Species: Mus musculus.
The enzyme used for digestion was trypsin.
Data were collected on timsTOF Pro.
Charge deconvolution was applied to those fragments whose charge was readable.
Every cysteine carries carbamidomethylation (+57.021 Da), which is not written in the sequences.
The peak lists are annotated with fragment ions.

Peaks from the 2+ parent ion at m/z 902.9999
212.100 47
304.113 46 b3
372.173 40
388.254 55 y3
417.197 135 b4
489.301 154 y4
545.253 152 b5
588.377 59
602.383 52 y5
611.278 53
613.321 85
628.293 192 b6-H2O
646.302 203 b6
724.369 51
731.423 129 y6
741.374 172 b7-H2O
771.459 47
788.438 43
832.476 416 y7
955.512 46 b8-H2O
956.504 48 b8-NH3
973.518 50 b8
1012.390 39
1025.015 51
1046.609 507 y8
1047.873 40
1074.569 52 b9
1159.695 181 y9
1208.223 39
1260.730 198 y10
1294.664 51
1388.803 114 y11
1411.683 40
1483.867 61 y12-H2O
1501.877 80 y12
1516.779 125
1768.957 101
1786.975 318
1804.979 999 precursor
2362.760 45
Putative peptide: SSELQTIK(hib)TELTQIK
Confidence: 0.90
Alternative assignments: n/a
Modifications: hydroxyisobutyrylation on K8
Formula: C78H137N19O29
Theoretical neutral mass: 1803.9830 Da
Mass error: +1.3 ppm
Intensity explained: 76%
Protein: RNA-binding protein Raly (Raly, Q64012)
Organism: Mus musculus
Measured neutral mass: 1803.985 Da
Order taken from the database: S1-E3, Q13-K15